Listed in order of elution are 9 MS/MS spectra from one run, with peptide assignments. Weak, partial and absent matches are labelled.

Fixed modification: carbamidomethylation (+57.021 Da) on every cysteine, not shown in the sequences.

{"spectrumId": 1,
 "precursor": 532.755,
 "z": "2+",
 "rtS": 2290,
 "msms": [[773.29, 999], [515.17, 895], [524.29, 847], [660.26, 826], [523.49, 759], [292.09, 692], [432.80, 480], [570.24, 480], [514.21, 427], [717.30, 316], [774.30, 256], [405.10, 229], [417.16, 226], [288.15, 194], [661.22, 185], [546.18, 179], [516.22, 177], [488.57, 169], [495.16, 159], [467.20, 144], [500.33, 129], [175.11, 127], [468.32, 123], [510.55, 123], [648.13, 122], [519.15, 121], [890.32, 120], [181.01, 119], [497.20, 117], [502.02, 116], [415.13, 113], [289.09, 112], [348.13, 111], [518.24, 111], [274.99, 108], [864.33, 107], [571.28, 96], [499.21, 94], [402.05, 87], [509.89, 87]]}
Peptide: M[+31.9898]QLNEELR
Chance of being right: 0.80
Competing matches: none in contention
Measured neutral mass: 1063.495 Da
Peak annotations: y1 (175.11) | b2-NH3 (274.99) | y2 (288.15) | b2 (292.09) | b3 (405.10) | y3 (417.16) | b4 (519.15) | p-H2O 2+ (523.49) | y4 (546.18) | b5 (648.13) | y5 (660.26) | y5 isotope (661.22) | y6 (773.29) | y6 isotope (774.30) | b7 (890.32)

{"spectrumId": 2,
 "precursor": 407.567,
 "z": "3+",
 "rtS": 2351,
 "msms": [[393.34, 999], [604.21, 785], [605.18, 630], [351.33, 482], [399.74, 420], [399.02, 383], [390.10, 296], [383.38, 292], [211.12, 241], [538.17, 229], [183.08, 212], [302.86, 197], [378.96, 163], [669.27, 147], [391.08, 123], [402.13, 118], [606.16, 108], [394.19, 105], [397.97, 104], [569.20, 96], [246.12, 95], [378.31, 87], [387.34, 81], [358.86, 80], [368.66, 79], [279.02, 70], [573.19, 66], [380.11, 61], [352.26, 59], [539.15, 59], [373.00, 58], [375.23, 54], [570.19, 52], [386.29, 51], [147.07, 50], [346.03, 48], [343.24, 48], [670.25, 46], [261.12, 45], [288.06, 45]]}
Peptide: no peptide assigned
Measured neutral mass: 1219.679 Da

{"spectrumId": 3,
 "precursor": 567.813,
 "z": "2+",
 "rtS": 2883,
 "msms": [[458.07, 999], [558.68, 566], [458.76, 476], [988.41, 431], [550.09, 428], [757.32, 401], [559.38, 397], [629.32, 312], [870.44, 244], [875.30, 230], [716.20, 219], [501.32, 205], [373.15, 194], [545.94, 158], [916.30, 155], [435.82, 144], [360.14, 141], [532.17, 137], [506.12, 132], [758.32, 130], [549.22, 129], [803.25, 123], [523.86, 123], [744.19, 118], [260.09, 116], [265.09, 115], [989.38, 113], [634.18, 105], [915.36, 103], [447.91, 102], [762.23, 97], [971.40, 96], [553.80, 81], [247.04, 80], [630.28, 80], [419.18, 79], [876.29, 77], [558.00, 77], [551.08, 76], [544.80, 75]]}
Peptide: M[+31.9898]TLQQQIIK
Chance of being right: 0.90
Competing matches: none in contention
Theoretical neutral mass: 1133.6114 Da
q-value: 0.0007
Source protein: NH(3)-dependent NAD(+) synthetase (nadE, Q8XDZ9)
Measured neutral mass: 1133.611 Da
Peak annotations: b2-H2O (247.04) | y2 (260.09) | b2 (265.09) | b3-H2O (360.14) | y3 (373.15) | y7 2+ (435.82) | y4 (501.32) | b4 (506.12) | p-H2O 2+ (558.68) | y5 (629.32) | y5 isotope (630.28) | b5 (634.18) | b6-H2O (744.19) | y6 (757.32) | y6 isotope (758.32) | b6 (762.23) | y7 (870.44) | b7 (875.30) | b7 isotope (876.29) | y8 or b8-NH3 (971.40) | b8 (988.41) | b8 isotope (989.38)

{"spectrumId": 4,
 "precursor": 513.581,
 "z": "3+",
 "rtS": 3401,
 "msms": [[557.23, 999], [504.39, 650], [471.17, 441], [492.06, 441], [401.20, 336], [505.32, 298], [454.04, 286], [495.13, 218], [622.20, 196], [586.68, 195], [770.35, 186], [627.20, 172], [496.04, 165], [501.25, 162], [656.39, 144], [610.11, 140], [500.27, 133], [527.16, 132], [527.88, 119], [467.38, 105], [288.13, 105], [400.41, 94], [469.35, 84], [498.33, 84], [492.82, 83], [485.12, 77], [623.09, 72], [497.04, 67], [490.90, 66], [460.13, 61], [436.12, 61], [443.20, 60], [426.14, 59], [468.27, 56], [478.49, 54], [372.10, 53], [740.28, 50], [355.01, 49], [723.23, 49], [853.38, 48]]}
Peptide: M[+15.9949]FAYANSHPGLWK picked at isotope +1
Chance of being right: 0.55
Competing matches: none in contention
Measured neutral mass: 1537.721 Da (M+1 peak)
Peak annotations: b7 2+ (401.20) | a4 (501.25) | y10 2+ (586.68) | y11 2+ (622.20)

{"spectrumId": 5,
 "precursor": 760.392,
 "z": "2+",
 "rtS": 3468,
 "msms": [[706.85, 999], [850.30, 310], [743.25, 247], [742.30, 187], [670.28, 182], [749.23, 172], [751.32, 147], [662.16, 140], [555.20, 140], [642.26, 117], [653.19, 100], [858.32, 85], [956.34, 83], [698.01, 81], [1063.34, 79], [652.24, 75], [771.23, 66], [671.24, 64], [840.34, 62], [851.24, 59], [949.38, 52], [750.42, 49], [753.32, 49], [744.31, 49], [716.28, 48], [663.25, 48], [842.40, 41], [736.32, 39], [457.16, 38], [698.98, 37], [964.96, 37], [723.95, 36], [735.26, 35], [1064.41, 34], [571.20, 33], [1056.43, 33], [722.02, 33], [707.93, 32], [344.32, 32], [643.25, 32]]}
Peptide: LTEINVTSP[+15.9949]TCIR
Chance of being right: 0.65
Competing matches: none in contention
Measured neutral mass: 1518.769 Da
Peak annotations: b4 (457.16) | b5 (571.20) | a6 (642.26) | b6-H2O (652.24) | b6-NH3 or y11 2+ (653.19) | y5 (662.16) | y5 isotope (663.25) | b6 (670.28) | b6 isotope (671.24) | a7 (743.25) | y6 (749.23) | y6 isotope (750.42) | p-H2O 2+ (751.32) | b7-H2O (753.32) | b7 (771.23) | b8-H2O (840.34) | y7 (850.30) | y7 isotope (851.24) | b8 (858.32) | y8 (949.38) | y9 (1063.34) | y9 isotope (1064.41)

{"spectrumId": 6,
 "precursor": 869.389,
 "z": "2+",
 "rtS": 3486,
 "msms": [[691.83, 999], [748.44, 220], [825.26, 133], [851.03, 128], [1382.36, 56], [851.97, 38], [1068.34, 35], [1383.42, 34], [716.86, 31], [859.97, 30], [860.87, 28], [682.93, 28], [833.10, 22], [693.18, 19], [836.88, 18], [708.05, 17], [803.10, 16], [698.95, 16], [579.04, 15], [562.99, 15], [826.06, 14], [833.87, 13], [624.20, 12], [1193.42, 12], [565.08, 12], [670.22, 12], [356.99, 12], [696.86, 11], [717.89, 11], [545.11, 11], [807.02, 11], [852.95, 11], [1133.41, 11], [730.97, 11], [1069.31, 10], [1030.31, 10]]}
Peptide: IEIPGCSLCM[+31.9898]GNQAR
Chance of being right: 0.40
Competing matches: none in contention
Measured neutral mass: 1736.763 Da
Peak annotations: y12 2+ (691.83) | y13 2+ (748.44) | y7-NH3 (851.03) | y7-NH3 isotope (851.97) | y9 (1068.34) | y9 isotope (1069.31) | y12 (1382.36) | y12 isotope (1383.42)

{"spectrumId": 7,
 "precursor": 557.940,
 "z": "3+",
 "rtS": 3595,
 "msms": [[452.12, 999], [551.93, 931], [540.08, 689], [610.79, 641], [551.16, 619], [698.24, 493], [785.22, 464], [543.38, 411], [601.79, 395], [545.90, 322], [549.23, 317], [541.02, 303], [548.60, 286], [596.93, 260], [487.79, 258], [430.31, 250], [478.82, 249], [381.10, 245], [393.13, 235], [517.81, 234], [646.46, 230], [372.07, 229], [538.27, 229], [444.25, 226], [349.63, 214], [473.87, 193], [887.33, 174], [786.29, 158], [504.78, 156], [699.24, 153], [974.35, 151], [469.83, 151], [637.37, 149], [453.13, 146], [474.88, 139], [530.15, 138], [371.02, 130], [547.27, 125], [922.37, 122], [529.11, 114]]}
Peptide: IAHDISSYSFVAM[+31.9898]AK
Chance of being right: 0.90
Competing matches: none in contention
Theoretical neutral mass: 1670.7974 Da
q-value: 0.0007
Source protein: Enoyl-[acyl-carrier-protein] reductase [NADH] FabI (fabI, P0AEK5)
Measured neutral mass: 1670.798 Da
Peak annotations: y6 2+ (349.63) | y3 (381.10) | y7 2+ (393.13) | b8 2+ (444.25) | y4 (452.12) | y4 isotope (453.13) | b9-H2O 2+ (478.82) | b9 2+ (487.79) | y5 (551.16) | p-H2O 3+ (551.93) | b11-H2O 2+ (601.79) | b11 2+ (610.79) | b12-H2O 2+ or b6 (637.37) | b12 2+ (646.46) | y6 (698.24) | y6 isotope (699.24) | y7 (785.22) | y7 isotope (786.29) | b8 (887.33) | b9 (974.35)

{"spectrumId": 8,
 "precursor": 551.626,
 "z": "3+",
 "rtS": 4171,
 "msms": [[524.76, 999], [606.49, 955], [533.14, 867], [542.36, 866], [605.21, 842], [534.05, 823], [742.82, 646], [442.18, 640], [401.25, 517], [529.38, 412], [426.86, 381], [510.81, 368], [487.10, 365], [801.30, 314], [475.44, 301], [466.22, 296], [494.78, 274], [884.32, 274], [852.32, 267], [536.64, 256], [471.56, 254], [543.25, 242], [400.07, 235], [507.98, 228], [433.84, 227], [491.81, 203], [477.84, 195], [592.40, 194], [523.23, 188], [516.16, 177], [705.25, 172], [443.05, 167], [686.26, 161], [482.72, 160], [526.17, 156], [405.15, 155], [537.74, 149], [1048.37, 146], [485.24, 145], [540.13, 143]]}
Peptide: FP[+15.9949]HPPLM[+15.9949]PVYPVAR
Chance of being right: 0.20
Competing matches: FPHP[+15.9949]PLM[+15.9949]PVYPVAR - 0.20; FPHPP[+15.9949]LM[+15.9949]PVYPVAR - 0.15; FPH[+15.9949]PPLM[+15.9949]PVYPVAR - 0.15
These differ only in where the modification sits.
Measured neutral mass: 1651.856 Da
Peak annotations (first sequence): y7 2+ (401.25) | b7 2+ (426.86) | y4 (442.18) | y4 isotope (443.05) | b8-H2O 2+ or y8-NH3 2+ (466.22) | b8 2+ (475.44) | b9 2+ (524.76) | y5 (605.21) | b10 2+ (606.49) | y6-H2O (686.26) | b6 (705.25) | y7 (801.30) | b7 (852.32) | b9 (1048.37)

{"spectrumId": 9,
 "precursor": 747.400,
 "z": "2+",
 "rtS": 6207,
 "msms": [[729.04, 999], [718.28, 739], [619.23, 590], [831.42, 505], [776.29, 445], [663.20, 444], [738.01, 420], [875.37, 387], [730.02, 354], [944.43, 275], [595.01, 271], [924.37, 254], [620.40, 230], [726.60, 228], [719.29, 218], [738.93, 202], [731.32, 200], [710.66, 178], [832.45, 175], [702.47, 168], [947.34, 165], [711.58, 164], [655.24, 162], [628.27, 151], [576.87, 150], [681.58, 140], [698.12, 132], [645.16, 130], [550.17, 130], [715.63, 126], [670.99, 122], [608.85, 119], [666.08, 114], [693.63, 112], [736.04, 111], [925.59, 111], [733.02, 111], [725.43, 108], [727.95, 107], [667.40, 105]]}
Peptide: M[+31.9898]SADLLIVPFIDK
Chance of being right: 0.35
Competing matches: none in contention
Measured neutral mass: 1492.785 Da
Peak annotations: b5 (550.17) | y5 (619.23) | y5 isotope (620.40) | b6-H2O (645.16) | b6 (663.20) | y6 (718.28) | y6 isotope (719.29) | p-H2O 2+ (738.01) | b7 (776.29) | y7 (831.42) | y7 isotope (832.45) | b8 (875.37) | y8 or a9 (944.43)

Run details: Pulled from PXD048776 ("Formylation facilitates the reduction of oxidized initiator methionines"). organism=Escherichia coli. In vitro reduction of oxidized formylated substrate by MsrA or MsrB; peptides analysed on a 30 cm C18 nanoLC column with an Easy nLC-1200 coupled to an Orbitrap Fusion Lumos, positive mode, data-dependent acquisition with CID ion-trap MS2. Sample details: method: C18 nanoLC, Orbitrap Fusion Lumos, positive mode, DDA CID. The digesting enzyme was trypsin. Ions fragmented via CID. Fragment m/z values are accurate only to about 0.5.